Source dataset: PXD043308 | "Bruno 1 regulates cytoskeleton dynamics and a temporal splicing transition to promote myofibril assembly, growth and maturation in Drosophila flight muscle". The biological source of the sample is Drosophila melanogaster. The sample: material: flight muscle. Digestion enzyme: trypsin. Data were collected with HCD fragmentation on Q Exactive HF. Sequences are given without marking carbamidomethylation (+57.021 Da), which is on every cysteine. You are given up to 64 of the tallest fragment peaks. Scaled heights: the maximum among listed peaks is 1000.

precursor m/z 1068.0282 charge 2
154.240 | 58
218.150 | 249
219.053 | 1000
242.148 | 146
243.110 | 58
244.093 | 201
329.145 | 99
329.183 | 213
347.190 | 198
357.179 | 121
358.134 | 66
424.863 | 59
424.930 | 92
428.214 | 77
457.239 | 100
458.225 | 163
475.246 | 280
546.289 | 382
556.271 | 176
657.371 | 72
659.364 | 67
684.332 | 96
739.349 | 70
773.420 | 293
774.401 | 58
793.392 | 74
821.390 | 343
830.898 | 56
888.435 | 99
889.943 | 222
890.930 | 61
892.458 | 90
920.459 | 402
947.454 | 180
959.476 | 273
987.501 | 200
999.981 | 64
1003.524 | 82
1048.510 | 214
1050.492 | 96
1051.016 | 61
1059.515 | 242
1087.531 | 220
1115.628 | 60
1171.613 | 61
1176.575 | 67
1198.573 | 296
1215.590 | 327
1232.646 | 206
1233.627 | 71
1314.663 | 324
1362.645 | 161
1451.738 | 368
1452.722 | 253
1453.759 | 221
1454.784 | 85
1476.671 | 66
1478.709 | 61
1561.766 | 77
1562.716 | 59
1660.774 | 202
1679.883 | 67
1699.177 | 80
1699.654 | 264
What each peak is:
- y2, 218.150
- y3, 347.190
- y4, 475.246
- y5, 546.289
- y6, 659.364
- y7, 773.420
- y8, 888.435
- y9, 959.476
- y10, 1087.531
- y11, 1215.590
- y12, 1314.663
- y13, 1451.738
- y16++, 889.943
- y17++, 947.454
- b2, 242.148
- b3, 357.179
- b4, 428.214
- b5, 556.271
- b6, 684.332
- b7, 821.390
- b8, 920.459
- b9, 1048.510
- b10, 1176.575
- b12, 1362.645
- b13, 1476.671
- b15, 1660.774
- b15++, 830.898
- y4-H2O, 457.239
- y4-NH3, 458.225
- y11-NH3, 1198.573
- y14-H2O, 1561.766
- a3, 329.183
- a7, 793.392
- a8, 892.458
- prec-NH3++, 1059.515
- int QD, 244.093
- int AQE, 329.145
Candidate: LQDAQQHVQQADNLAQEAK (confident, 99%)
Modified residues: none
Chemical formula: C88H143N29O33
Error: +0.7 ppm
Cleavages seen: 16 of 18
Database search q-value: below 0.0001
Species: Drosophila melanogaster
Observed mass: 2134.042 Da